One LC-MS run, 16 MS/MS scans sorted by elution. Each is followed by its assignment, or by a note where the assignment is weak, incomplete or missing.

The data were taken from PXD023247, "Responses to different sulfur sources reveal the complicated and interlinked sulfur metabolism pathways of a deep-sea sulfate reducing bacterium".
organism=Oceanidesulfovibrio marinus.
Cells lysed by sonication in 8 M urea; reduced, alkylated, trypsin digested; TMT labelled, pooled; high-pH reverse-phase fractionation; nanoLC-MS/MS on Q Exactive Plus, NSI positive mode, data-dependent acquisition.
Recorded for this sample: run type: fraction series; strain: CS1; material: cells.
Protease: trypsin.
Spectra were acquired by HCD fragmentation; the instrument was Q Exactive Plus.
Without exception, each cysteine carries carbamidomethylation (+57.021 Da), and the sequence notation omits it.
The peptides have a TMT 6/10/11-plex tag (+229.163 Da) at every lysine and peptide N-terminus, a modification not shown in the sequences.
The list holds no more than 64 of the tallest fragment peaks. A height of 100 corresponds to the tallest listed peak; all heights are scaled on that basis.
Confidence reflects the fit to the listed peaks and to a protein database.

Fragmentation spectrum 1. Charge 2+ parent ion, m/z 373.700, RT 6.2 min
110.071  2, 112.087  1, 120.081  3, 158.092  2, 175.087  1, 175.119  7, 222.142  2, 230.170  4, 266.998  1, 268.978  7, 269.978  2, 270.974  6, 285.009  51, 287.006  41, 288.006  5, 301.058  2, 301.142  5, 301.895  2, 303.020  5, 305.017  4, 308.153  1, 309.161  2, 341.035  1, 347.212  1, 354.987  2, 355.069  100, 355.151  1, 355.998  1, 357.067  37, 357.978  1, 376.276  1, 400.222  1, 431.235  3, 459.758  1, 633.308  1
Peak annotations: nothing assigned
Assignment: no confident match

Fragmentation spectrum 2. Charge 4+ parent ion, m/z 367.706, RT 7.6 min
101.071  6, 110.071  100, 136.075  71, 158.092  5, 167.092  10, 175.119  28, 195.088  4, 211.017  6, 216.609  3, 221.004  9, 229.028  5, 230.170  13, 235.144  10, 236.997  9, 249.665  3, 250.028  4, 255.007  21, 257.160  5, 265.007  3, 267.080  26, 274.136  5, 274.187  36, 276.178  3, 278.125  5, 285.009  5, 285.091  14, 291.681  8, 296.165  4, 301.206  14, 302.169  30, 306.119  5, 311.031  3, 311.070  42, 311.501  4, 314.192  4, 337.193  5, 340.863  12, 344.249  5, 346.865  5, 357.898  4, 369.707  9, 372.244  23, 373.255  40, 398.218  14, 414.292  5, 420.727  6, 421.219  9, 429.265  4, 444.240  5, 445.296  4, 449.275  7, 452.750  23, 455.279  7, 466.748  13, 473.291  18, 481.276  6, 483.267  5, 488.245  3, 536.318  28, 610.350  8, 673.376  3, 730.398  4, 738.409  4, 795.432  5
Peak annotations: nothing assigned
Assignment: unassigned

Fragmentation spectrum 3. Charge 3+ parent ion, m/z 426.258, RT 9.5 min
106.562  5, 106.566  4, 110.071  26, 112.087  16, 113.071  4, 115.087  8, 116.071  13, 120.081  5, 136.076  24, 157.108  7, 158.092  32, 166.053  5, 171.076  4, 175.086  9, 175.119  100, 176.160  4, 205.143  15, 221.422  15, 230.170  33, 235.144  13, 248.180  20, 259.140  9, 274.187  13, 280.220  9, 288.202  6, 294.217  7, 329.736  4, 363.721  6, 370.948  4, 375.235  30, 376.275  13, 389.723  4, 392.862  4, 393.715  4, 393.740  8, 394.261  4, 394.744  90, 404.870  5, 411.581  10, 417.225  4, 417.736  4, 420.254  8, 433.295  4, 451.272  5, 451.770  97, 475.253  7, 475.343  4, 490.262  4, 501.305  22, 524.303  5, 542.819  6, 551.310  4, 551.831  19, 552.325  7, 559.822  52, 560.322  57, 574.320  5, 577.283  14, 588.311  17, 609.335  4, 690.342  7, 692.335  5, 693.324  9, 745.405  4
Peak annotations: {"y1 +R": 175.119, "y3 +VT": 375.235, "y4 +D": 490.262, "y6 +AE": 690.342, "b1^2 +K": 294.217, "b2^2 +A": 329.736, "b3^2 +E": 394.261, "b4^2 +D": 451.770, "b5^2 +V": 501.305, "b6^2 +T": 551.831, "y1-18": 157.108, "y1-17": 158.092, "y2-17": 259.140, "b6-18^2": 542.819, "p-18^3": 420.254, "Imm-R-17": 112.087, "whole tag": 230.170}
Assignment: KAEDVTR, favoured

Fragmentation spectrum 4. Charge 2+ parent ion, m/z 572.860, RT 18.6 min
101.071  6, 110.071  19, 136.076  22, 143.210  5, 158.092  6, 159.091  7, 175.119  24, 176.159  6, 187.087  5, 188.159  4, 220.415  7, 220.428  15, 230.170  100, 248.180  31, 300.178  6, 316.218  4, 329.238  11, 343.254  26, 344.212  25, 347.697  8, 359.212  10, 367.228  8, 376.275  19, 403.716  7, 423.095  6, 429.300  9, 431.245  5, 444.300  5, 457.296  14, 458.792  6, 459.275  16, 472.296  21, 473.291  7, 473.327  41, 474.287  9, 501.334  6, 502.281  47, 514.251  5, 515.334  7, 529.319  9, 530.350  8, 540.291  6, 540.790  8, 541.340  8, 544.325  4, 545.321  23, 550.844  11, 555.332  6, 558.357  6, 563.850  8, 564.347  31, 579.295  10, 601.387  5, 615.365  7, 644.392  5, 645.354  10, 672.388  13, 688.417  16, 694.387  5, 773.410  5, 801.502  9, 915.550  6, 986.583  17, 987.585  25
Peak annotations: nothing assigned
Assignment: unidentified

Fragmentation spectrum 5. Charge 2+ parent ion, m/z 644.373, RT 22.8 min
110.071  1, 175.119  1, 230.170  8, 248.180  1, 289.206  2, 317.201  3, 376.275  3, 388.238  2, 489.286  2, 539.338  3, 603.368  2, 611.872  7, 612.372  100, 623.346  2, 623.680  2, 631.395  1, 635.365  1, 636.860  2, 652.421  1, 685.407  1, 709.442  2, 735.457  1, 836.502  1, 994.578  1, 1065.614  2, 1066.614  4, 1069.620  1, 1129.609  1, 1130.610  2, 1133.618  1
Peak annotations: nothing assigned
Assignment: unknown

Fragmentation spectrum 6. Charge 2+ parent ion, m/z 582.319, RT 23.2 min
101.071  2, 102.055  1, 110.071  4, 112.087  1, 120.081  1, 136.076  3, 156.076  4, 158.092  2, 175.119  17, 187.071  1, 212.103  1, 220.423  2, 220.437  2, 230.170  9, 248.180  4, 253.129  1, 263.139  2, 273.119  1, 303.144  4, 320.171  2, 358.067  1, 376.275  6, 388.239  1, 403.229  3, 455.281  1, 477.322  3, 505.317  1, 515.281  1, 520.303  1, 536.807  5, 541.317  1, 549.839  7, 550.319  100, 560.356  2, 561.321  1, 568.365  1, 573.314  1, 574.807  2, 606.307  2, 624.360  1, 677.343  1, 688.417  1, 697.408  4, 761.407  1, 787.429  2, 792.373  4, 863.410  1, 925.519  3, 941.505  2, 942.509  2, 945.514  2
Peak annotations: {"y1 +R": 175.119, "y3 +ID": 403.229, "y7": 787.429, "b5": 761.407, "y1-17": 158.092, "y2-17": 273.119, "b3-64": 455.281, "b4-64": 568.365, "b5-64": 697.408, "b7-64": 925.519, "p-64^2": 550.319, "p-18^2": 573.314, "Imm-E": 102.055, "Imm-R-17": 112.087, "whole tag": 230.170}
Assignment: M(ox)AALEIDR, uncertain

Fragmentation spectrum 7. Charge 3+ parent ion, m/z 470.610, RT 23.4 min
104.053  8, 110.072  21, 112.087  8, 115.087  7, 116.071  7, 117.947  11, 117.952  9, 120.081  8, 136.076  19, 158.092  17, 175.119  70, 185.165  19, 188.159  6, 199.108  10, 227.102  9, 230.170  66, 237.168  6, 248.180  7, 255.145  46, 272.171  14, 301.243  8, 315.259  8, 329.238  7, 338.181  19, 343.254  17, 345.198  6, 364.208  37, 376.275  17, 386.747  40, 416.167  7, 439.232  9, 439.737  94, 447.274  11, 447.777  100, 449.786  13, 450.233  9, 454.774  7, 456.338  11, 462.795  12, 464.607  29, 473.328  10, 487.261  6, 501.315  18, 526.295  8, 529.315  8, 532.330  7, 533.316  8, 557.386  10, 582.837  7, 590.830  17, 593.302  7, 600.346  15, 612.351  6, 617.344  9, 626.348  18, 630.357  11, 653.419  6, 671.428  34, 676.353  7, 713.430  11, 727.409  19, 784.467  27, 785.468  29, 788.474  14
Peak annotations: nothing assigned
Assignment: unknown

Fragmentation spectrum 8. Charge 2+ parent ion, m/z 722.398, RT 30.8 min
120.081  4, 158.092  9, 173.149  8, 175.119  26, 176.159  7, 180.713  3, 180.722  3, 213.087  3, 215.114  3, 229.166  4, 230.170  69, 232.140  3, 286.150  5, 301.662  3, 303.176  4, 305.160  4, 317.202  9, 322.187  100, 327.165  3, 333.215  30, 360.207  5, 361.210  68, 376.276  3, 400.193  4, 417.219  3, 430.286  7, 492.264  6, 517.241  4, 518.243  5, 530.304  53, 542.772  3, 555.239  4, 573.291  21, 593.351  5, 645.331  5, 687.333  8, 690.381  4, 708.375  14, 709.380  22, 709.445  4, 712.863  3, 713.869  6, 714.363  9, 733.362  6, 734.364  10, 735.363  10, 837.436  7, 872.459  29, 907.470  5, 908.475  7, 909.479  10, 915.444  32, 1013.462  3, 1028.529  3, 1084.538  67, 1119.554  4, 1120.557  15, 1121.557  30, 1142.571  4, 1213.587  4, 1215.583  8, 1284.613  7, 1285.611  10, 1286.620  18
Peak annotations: {"y1 +R": 175.119, "y2 +G": 232.140, "y3 +A": 303.176, "y4 +N": 417.219, "y6 +LD": 645.331, "y1-17": 158.092, "y2-17": 215.114, "y3-17": 286.150, "y4-17": 400.193, "Imm-F": 120.081, "whole tag": 230.170}
Assignment: FTIHALDNAGR, uncertain; else FDQDVAYK, outside chance
Different peptides fit this precursor.
Apparently also in the isolation window: SLYDQAPDFR, charge 2, m/z 720.87; its peaks: y2 322.187, b2 430.286, b3 593.351, b4 708.375, y6 733.362, b6 907.470, b8 1119.554

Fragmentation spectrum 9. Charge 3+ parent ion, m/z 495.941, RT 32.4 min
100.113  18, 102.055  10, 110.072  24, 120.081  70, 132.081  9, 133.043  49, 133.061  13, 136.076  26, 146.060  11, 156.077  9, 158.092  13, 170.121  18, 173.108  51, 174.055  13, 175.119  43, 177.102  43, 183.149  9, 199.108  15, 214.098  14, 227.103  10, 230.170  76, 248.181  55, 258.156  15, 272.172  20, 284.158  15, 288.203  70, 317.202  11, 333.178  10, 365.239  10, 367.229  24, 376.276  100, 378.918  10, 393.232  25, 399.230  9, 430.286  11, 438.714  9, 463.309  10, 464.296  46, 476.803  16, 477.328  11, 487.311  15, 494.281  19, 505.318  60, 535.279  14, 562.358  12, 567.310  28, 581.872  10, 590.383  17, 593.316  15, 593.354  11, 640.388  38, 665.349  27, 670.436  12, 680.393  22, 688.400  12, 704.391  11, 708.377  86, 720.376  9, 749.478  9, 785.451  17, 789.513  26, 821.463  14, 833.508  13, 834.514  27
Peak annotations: {"y1 +K": 376.276, "y2 +E": 505.318, "y3 +C": 665.349, "y3^2": 333.178, "b1 +Y": 393.232, "b2 +T": 494.281, "b3 +V": 593.354, "b4 +D": 708.377, "b5 +L": 821.463, "y2-18": 487.311, "a1": 365.239, "Imm-E": 102.055, "Imm-C(cam)": 133.043, "Imm-Y": 136.076, "whole tag": 230.170}
Assignment: YTVDLCEK, probable

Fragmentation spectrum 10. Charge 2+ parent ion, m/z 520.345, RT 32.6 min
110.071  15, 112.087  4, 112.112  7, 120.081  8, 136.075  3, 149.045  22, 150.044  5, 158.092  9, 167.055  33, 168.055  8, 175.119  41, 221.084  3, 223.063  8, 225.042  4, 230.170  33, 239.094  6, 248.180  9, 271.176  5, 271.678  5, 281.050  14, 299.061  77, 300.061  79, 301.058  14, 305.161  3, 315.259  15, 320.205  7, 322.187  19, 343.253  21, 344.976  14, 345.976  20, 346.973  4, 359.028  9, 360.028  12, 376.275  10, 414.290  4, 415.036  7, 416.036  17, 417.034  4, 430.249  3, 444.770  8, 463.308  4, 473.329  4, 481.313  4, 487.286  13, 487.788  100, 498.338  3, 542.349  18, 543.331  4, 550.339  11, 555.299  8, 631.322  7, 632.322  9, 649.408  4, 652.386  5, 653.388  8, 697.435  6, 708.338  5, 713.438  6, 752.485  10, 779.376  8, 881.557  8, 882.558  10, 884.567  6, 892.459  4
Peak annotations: {"y1 +R": 175.119, "y4 +PLI": 498.338, "y6 +AQ": 697.435, "b1 +L": 343.253, "b2 +A": 414.290, "b3 +Q": 542.349, "b5 +PL": 752.485, "y1-17": 158.092, "y2-17": 271.176, "y4-17": 481.313, "a1": 315.259, "Imm-R-17": 112.087, "whole tag": 230.170}
Assignment: LAQPLIR, uncertain

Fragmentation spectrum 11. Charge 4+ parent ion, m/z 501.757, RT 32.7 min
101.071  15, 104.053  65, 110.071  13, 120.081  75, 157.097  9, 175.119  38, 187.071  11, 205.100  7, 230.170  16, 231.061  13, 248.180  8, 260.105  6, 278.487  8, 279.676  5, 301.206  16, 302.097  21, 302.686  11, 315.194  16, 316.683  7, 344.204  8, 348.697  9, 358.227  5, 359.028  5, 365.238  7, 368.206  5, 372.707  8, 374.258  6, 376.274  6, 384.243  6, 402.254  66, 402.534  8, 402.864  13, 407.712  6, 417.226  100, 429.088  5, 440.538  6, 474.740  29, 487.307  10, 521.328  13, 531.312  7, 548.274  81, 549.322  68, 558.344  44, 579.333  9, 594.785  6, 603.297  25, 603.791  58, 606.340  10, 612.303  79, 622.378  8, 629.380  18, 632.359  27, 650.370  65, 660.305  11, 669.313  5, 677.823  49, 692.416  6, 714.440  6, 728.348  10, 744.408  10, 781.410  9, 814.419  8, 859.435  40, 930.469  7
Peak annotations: nothing assigned
Assignment: unassigned

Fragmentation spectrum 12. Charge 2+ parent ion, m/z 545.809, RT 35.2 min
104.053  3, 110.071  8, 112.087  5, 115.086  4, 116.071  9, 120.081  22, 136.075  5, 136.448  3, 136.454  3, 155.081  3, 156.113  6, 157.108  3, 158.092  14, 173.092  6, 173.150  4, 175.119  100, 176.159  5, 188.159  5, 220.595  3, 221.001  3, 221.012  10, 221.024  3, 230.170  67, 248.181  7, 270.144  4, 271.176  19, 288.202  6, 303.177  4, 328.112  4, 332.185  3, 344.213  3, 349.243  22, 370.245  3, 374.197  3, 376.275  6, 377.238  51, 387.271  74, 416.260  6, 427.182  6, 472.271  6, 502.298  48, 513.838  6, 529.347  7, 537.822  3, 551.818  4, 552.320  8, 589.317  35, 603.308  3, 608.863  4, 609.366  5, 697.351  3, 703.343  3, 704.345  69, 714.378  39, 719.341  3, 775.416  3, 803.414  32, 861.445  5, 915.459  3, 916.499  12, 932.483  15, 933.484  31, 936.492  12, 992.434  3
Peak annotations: {"y1 +R": 175.119, "y2 +I": 288.202, "y3 +V": 387.271, "y4 +D": 502.298, "y6 +PD": 714.378, "b1 +F": 377.238, "b3 +PD": 589.317, "b4 +D": 704.345, "b5 +V": 803.414, "b6 +I": 916.499, "y1-18": 157.108, "y1-17": 158.092, "y2-17": 271.176, "y3-17": 370.245, "y6-17": 697.351, "a1": 349.243, "a5": 775.416, "internal PDD": 328.112, "internal PDDV": 427.182, "Imm-R-17": 112.087, "Imm-F": 120.081, "whole tag": 230.170}
Assignment: FPDDVIR, favoured

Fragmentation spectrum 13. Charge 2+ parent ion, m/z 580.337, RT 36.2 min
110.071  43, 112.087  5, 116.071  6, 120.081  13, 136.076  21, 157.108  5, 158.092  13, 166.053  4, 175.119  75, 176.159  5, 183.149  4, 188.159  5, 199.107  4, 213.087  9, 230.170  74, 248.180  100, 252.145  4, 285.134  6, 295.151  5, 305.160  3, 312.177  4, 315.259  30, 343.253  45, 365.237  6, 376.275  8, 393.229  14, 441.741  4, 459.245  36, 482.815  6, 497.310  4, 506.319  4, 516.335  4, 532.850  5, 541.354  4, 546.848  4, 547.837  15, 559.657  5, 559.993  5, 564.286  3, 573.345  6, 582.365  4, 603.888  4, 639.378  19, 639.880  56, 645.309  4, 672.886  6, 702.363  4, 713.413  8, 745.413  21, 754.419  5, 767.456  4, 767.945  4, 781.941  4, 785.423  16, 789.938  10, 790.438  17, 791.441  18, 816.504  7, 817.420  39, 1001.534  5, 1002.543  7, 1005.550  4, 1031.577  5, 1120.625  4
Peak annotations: {"y1 +R": 175.119, "y7": 817.420, "b1 +I": 343.253, "b3 +PT": 541.354, "b5 +PE": 767.456, "y1-18": 157.108, "y1-17": 158.092, "y2-17": 305.160, "y6-18": 702.363, "a1": 315.259, "Imm-R-17": 112.087, "Imm-F": 120.081, "whole tag": 230.170}
Assignment: IPTPEAFR, uncertain

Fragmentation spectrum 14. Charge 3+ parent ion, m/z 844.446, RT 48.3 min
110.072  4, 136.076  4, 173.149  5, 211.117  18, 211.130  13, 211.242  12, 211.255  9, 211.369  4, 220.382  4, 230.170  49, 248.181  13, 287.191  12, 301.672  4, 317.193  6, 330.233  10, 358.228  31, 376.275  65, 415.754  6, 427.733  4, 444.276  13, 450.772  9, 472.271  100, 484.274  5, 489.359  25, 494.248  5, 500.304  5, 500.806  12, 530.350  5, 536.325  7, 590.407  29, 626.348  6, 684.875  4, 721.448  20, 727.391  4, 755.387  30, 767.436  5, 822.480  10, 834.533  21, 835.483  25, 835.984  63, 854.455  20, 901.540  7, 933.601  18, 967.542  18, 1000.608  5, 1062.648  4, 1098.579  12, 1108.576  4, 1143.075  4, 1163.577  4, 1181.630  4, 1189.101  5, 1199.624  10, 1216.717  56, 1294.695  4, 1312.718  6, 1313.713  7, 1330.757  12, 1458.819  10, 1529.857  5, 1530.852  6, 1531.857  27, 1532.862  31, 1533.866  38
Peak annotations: nothing assigned
Assignment: no confident match
Several fragments fit a peptide of similar m/z: GANPGEVLMTLK, charge 2, m/z 844.50; its peaks: b2 358.228, y1 376.275, b3 472.271, y2 489.359, y3 590.407, b5 626.348, y4 721.448, b6 755.387, y5 834.533, b7 854.455, y6 933.601, b8 967.542, y7 1062.648, b9 1098.579, b10 1199.624, y9 1216.717, b11 1312.718, y10 1330.757

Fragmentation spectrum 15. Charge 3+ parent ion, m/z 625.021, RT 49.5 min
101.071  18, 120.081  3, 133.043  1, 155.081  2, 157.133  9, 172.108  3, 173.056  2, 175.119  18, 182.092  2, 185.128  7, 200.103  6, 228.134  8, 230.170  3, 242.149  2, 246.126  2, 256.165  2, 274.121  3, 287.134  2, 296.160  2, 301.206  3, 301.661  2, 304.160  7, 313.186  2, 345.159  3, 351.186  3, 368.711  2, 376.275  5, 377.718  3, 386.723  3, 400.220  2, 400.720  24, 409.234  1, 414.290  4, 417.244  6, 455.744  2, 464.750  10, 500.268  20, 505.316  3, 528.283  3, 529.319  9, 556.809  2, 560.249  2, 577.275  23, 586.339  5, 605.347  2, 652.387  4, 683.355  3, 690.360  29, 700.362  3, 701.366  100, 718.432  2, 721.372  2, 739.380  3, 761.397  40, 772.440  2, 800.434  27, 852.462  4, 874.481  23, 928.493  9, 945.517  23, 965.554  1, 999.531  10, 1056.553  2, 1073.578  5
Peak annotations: {"y1 +K": 376.275, "y2 +E": 505.316, "y3 +F": 652.387, "b1 +A": 301.206, "b5": 739.380, "b6 +L": 852.462, "b7 +L": 965.554, "b5-18": 721.372, "Imm-Q": 101.071, "Imm-F": 120.081, "whole tag": 230.170}
Assignment: ATYSSLLQQFEK, probable
Apparently also in the isolation window: ALDGDVQALALCIER, charge 3, m/z 625.01; its peaks: y1 175.119, y2 304.160, b2 414.290, y3 417.244, b3 529.319, y4 577.275, b4 586.339, y5 690.360, b5 701.366, y6 761.397, b6 800.434, y7 874.481, b7 928.493, y8 945.517, b8 999.531, y9 1073.578

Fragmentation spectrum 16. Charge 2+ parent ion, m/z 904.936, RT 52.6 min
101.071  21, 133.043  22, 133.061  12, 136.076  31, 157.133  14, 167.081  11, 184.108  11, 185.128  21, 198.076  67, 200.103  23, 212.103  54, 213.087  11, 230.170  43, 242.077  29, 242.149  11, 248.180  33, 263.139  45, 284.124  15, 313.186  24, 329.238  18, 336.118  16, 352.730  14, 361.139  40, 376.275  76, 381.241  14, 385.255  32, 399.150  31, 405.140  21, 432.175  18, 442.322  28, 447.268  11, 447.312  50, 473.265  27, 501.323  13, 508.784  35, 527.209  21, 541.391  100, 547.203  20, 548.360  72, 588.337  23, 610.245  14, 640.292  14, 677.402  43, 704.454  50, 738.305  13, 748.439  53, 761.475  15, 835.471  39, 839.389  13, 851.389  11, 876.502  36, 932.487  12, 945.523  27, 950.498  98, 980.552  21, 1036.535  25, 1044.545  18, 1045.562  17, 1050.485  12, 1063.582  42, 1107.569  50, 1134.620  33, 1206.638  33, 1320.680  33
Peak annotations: nothing assigned
Assignment: none found